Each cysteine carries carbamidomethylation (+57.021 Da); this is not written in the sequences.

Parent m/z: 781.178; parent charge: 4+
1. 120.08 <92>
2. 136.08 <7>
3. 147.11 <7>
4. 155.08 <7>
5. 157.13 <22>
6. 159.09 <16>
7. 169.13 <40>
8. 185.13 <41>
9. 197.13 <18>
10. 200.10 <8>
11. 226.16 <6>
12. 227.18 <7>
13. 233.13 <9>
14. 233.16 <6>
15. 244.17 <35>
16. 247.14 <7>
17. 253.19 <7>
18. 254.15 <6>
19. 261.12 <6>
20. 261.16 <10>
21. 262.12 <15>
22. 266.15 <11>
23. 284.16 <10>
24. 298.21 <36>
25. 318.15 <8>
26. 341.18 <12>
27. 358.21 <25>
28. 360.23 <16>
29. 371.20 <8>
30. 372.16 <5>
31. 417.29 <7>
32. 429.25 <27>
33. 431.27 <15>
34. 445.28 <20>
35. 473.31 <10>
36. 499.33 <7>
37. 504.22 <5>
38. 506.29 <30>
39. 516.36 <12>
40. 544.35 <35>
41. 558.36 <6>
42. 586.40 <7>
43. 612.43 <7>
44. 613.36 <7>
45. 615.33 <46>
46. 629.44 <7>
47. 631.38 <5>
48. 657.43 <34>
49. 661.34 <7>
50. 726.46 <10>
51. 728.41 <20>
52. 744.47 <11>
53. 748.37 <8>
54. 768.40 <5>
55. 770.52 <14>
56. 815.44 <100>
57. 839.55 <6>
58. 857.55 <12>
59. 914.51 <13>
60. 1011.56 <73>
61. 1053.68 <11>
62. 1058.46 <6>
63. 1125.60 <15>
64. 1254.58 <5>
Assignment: ALLFVLLSPVGPYFSSGTFNPVSLWANPK
Estimated probability: 99%
PTMs: none
Protein's organism: Homo sapiens
Precursor neutral mass: 3120.683 Da
Residues the ladder does not order: A1-L2, P9-V10, G11-F19
Annotation: [(815.44, "y7"), (120.08, "F immonium"), (1011.56, "y9"), (615.33, "y5"), (185.13, "b2"), (169.13, "internal PV-28"), (298.21, "b3"), (544.35, "b5"), (244.17, "y2"), (657.43, "b6"), (506.29, "y9^2"), (429.25, "y4"), (358.21, "y3"), (157.13, "a2"), (728.41, "y6"), (445.28, "b4"), (197.13, "internal PV"), (360.23, "internal LFV"), (159.09, "W immonium"), (262.12, "internal FN"), (1125.60, "y10"), (770.52, "b7"), (914.51, "y8"), (341.18, "y3-17"), (857.55, "b8"), (516.36, "a5"), (266.15, "internal SPV-18"), (1053.68, "b10"), (284.16, "internal SPV"), (473.31, "internal LLFV"), (261.16, "internal LF"), (233.13, "internal PY-28"), (318.15, "internal GPY"), (247.14, "internal FV"), (629.44, "a6"), (155.08, "internal GP"), (227.18, "internal LL"), (661.34, "internal PVGPYF"), (417.29, "a4"), (136.08, "Y immonium"), (147.11, "y1"), (261.12, "internal PY"), (226.16, "y2-18"), (254.15, "internal PVG"), (233.16, "internal LF-28"), (839.55, "b8-18")]

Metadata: The material is from Homo sapiens. Proteins were subjected to digestion with trypsin. Fragmentation technique: HCD.